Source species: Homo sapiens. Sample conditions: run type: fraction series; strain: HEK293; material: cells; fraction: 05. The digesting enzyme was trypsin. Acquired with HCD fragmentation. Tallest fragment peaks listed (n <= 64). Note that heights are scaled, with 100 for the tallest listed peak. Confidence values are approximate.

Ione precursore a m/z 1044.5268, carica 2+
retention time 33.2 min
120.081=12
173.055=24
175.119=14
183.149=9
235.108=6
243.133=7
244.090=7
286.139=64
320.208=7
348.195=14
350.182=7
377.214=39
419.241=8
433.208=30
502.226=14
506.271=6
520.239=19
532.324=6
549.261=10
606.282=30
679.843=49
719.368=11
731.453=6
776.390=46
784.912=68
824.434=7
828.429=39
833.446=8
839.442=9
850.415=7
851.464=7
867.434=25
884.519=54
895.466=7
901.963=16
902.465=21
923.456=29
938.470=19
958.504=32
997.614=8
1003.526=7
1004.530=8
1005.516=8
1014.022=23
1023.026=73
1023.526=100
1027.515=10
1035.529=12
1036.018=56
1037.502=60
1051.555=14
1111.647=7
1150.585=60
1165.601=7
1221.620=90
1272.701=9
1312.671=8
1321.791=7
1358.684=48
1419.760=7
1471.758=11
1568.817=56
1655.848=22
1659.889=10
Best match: (+43.01)-ELFSPLHALNFGIGGDTTR [0.99]
Theoretical neutral mass: 2087.0436 Da
Matched intensity: 72%
Bond coverage: 16 of 18
Protein: Platelet-activating factor acetylhydrolase IB subunit alpha2 (PAFAH1B2, P68402)
Taxon: Homo sapiens
Observed mass: 2087.039 Da
Peak labels:
120.081=12 = immonium F
173.055=24 = b(1)
175.119=14 = y(1)
183.149=9 = ?
235.108=6 = FS internal
243.133=7 = ?
244.090=7 = ?
286.139=64 = b(2)
320.208=7 = ?
348.195=14 = ?
350.182=7 = ?
377.214=39 = y(3)
419.241=8 = PLHA internal
433.208=30 = b(3)
502.226=14 = b(4)-H2O
506.271=6 = ?
520.239=19 = b(4)
532.324=6 = PLHAL internal
549.261=10 = y(5)
606.282=30 = y(6)
679.843=49 = y(13)(2+)
719.368=11 = y(7)
731.453=6 = ?
776.390=46 = y(8)
784.912=68 = y(15)(2+)
824.434=7 = ?
828.429=39 = y(16)(2+)
833.446=8 = ?
839.442=9 = a(7)
850.415=7 = ?
851.464=7 = ?
867.434=25 = b(7)
884.519=54 = ?
895.466=7 = ?
901.963=16 = y(17)(2+)
902.465=21 = y(17)(2+) M+1
923.456=29 = y(9)
938.470=19 = b(8)
958.504=32 = y(18)(2+)
997.614=8 = ?
1003.526=7 = ?
1004.530=8 = ?
1005.516=8 = ?
1014.022=23 = ?
1023.026=73 = ?
1023.526=100 = ?
1027.515=10 = ?
1035.529=12 = prec-H2O(2+)
1036.018=56 = prec-NH3(2+)
1037.502=60 = y(10)
1051.555=14 = b(9)
1111.647=7 = ?
1150.585=60 = y(11)
1165.601=7 = b(10)
1221.620=90 = y(12)
1272.701=9 = ?
1312.671=8 = b(11)
1321.791=7 = ?
1358.684=48 = y(13)
1419.760=7 = ?
1471.758=11 = y(14)
1568.817=56 = y(15)
1655.848=22 = y(16)
1659.889=10 = ?